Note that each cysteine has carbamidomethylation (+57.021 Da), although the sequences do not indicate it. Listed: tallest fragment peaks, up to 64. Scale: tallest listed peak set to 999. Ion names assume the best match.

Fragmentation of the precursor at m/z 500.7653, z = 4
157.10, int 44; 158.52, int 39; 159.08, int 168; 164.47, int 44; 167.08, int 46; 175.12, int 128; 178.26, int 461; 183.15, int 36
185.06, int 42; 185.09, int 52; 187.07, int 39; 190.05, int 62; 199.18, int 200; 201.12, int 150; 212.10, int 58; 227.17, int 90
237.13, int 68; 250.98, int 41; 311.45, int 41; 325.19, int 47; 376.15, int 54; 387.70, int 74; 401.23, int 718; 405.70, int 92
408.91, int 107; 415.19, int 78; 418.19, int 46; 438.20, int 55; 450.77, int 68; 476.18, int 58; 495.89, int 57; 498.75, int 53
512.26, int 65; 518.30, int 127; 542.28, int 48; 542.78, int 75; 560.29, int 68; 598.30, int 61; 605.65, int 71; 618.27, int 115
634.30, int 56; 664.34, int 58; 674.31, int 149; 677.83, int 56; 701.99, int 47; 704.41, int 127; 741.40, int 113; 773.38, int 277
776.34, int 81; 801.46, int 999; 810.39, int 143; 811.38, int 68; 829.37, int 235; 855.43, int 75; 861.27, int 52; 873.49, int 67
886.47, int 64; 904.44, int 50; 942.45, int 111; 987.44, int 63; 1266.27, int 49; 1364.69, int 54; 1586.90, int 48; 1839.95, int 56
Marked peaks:
| m/z | ion |
|---|---|
| 175.12 | y1 |
| 518.30 | y4 |
| 704.41 | y6 |
| 801.46 | y7 |
| 401.23 | y7 2+ |
| 450.77 | y8 2+ |
| 408.91 | y11 3+ |
| 159.08 | b2 |
| 776.34 | b8 |
| 987.44 | b10 |
| 325.19 | int PNL |
Likeliest peptide: GTSGTKEDPNLVPSVTNKR - 0.90
Bond coverage: 8 of 18
Precursor neutral mass: 1999.032 Da
Stretches of unproven order: G1-T2, S3-D8, P9-N10, S14-V15, T16-K18

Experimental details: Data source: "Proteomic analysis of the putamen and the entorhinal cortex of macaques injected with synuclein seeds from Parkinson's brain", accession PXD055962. Experimental condition: organism: Papio (baboon). Digestion enzyme: trypsin. Spectra were acquired by HCD fragmentation; the instrument was Orbitrap Fusion Lumos.